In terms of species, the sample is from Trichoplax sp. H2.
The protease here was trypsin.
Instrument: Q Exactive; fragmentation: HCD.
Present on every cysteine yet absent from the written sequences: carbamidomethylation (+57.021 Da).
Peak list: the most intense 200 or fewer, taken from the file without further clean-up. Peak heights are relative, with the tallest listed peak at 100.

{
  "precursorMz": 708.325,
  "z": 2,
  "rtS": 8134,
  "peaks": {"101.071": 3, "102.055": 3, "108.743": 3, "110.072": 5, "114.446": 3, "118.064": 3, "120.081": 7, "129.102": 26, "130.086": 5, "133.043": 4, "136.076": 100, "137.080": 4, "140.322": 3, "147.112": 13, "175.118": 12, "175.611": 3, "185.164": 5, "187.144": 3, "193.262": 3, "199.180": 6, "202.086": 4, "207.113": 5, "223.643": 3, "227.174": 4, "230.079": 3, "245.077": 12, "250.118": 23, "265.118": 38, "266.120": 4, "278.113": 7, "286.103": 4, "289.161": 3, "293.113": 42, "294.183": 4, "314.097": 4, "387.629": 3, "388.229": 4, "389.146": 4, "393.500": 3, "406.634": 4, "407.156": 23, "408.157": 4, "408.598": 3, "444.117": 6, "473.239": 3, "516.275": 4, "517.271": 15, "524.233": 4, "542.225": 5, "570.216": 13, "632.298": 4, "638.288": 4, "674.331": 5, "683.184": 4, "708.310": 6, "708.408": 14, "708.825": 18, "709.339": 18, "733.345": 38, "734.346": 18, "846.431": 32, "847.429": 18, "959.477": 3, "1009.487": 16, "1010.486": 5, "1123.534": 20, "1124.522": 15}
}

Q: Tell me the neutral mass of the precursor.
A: 1414.635 Da = 2 × (m/z − 1.00728).

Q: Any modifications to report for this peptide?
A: No reportable modification.

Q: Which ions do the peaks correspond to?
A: y1 (175.118) | y2 (289.161) | y3 (388.229) | y4 (517.271) | y5 (632.298) | y6 (733.345) | y7 (846.431) | y8 (1009.487) | y9 (1123.534) | b2 (293.113) | b3 (407.156) | b4 (570.216) | b3-H2O (389.146) | a2 (265.118) | a4 (542.225) | internal DE (245.077) | internal NY-CO (250.118) | internal NY (278.113) | immonium E (102.055) | immonium Y (136.076) | immonium Y iso1 (137.080) | a2 iso1 (266.120) | b3 iso1 (408.157) | y6 iso1 (734.346) | y7 iso1 (847.429) | y8 iso1 (1010.486)

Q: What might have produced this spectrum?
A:
1) YENYITDEVNR	0.99

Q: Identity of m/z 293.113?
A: m/z 293.113 = b2; the first 2 residues (YE), charge 1+.

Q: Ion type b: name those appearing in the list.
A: b2, b3 and b4.